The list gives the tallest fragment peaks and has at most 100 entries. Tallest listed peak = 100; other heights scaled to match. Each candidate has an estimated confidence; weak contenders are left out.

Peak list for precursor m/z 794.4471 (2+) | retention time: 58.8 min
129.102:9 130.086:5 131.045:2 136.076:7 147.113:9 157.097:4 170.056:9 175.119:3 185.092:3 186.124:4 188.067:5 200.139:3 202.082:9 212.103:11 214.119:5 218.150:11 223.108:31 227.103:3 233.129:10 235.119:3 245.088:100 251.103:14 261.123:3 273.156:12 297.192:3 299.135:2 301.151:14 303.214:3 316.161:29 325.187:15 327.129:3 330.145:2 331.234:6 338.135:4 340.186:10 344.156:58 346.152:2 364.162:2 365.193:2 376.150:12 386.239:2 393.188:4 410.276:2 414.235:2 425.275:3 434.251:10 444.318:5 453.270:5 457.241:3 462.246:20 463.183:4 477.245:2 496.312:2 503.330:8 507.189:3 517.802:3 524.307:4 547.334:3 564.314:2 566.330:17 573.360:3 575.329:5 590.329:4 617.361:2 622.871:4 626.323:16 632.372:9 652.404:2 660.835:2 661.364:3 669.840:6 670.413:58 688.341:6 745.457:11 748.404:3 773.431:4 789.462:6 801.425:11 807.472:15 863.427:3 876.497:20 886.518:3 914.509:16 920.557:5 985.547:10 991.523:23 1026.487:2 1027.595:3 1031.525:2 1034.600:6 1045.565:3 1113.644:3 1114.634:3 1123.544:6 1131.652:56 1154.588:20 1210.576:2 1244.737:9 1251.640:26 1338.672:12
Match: (carb)-SGGVLPNIHPELLAK [almost certain, 99%]
Modified residues: carbamylation on the N-terminus
Elemental formula: C71H118N20O21
Calculated monoisotopic mass: 1586.8780 Da
Precursor error: +1.0 ppm
Explained intensity: 57%
Bonds covered: 14 of 14
Protein: Core histone macro-H2A.1 (MACROH2A1, O75367)
Location: 102-116
Organism: Homo sapiens
Residues whose order the peaks leave open: none
Assigned peaks: {"245.088": "b3", "670.413": "y6", "344.156": "b4", "1131.652": "y10", "316.161": "a4", "462.246": "PNIH internal", "566.330": "y10^2", "325.187": "LPN internal", "807.472": "y7", "212.103": "PN internal", "218.150": "y2", "340.186": "PEL internal", "129.102": "y1-H2O", "170.056": "b2-H2O", "147.113": "y1", "1244.737": "y11", "688.341": "PNIHPE internal", "1034.600": "y9", "331.234": "y3", "789.462": "y7-H2O", "130.086": "y1-NH3", "188.067": "b2", "453.270": "PELL internal", "444.318": "y4", "214.119": "GGV internal", "920.557": "y8", "524.307": "PELLA internal", "622.871": "y11^2", "157.097": "GV internal", "573.360": "y5", "1114.634": "y10-NH3", "227.103": "PE internal", "517.802": "y9^2", "1113.644": "y10-H2O", "200.139": "y2-H2O", "235.119": "HP internal", "457.241": "b5", "364.162": "HPE internal", "477.245": "IHPE internal", "365.193": "NIH internal", "346.152": "HPE-H2O internal", "652.404": "y6-H2O", "131.045": "b1"}

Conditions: Sample species: Homo sapiens. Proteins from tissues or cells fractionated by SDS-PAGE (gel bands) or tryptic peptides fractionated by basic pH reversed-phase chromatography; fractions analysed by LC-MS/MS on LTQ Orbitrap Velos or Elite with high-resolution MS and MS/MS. Experimental condition: clinical group: histologically normal; time: adult; material: CD4+ T cells; extract: basic reversed-phase peptide fractionation; method: basic reversed-phase fractionation, LTQ Orbitrap Elite; fraction: 17. Fragmentation method: HCD.